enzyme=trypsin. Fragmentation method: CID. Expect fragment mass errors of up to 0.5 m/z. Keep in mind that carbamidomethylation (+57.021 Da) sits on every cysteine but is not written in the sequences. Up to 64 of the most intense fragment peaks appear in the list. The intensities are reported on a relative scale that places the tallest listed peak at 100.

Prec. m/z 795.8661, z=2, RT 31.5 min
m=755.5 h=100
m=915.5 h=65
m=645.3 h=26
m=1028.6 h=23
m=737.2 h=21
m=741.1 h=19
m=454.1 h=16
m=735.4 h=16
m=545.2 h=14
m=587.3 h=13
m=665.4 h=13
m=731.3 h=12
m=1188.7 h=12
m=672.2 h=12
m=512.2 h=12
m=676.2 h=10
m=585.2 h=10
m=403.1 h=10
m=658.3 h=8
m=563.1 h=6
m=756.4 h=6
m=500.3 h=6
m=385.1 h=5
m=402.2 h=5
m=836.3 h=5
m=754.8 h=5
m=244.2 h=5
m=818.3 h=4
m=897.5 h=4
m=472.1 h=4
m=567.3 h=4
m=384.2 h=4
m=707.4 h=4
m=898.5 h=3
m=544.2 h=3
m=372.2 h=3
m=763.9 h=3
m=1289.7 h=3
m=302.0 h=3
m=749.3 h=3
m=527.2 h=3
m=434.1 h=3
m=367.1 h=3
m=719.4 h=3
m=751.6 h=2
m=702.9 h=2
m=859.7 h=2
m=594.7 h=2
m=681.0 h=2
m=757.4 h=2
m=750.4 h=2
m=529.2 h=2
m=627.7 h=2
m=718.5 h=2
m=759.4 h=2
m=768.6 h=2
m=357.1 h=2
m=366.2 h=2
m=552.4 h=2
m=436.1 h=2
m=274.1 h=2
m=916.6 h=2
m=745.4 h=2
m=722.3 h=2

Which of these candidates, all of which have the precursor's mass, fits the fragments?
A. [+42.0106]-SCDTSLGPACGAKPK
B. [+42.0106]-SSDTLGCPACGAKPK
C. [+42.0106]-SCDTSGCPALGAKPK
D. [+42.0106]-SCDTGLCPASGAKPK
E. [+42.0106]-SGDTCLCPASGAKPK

Choice E ([+42.0106]-SGDTCLCPASGAKPK). Matched b and y ions by option: 6 for A, 6 for B, 5 for C, 13 for D and 20 for E.

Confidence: 99%
What each peak is: y2 (244.2); y3 (372.2); y5 (500.3); y6 (587.3); y8 (755.5); y9 (915.5); y10 (1028.6); y11 (1188.7); y12 (1289.7); y12(2+) (645.3); y13(2+) (702.9); y14(2+) (731.3); b3 (302.0); b4 (403.1); b5 (563.1); b6 (676.2); b7 (836.3); y9-H2O (897.5); b4-H2O (385.1); b5-H2O (545.2); b7-H2O (818.3); b13-H2O(2+) (665.4); a3 (274.1); y8 M+1 (756.4); y9 M+1 (916.6)